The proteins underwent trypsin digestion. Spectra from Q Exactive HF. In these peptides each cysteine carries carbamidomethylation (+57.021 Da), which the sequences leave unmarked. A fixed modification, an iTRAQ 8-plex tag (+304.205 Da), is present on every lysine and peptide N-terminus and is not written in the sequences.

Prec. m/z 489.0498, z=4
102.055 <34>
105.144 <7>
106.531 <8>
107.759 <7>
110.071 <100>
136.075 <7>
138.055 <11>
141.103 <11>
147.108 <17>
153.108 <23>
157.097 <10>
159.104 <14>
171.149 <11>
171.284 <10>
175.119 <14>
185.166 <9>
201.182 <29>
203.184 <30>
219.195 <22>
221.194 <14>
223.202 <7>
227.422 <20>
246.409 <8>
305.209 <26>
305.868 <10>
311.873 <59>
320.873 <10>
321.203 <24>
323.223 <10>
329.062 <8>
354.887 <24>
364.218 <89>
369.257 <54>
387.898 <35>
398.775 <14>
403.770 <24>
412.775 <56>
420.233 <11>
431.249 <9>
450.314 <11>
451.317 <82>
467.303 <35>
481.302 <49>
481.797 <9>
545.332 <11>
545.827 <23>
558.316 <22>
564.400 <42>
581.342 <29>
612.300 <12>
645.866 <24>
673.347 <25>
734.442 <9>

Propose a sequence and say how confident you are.
1. KSHEAEVLK (0.99)

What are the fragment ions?
immonium H = 110.071; b4+++ = 364.218; y1 = 451.317; b2++ = 412.775; b1++ = 369.257; b3++ = 481.302; y2 = 564.400; b5+++ = 387.898; immonium E = 102.055; b5++ = 581.342; intact tag = 305.209; b3+++ = 321.203; b2-H2O++ = 403.770; b6++ = 645.866; b4++ = 545.827

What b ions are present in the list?
b1, b2, b3, b4, b5 and b6.

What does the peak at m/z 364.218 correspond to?
Peak m/z 364.218 -> b4+++: the first 4 residues (KSHE), charge 3+.

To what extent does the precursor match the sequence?
Taking 489.0528 as the calculated m/z, the error equals -6.2 ppm.